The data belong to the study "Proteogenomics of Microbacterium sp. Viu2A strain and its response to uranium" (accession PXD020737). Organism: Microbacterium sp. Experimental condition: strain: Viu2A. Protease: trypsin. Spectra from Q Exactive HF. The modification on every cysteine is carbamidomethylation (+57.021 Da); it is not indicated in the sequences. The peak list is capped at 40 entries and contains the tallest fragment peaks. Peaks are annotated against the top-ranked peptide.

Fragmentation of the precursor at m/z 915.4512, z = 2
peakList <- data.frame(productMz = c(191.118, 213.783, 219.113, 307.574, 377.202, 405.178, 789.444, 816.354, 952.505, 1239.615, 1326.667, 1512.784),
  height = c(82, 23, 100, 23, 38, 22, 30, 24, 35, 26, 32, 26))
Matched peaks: 377.202 y3; 789.444 y7; 952.505 y8; 1239.615 y10; 1326.667 y11; 219.113 b2; 191.118 a2
Putative peptide: AFVDASTWYAELVTEK (0.90)
Modified residues: none
Molecular formula: C85H124N18O27
Calculated mass: 1828.8883 Da
Error: -0.3 ppm
Explained intensity: 74%
Bonds covered: 6 of 15
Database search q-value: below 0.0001
Neutral mass: 1828.888 Da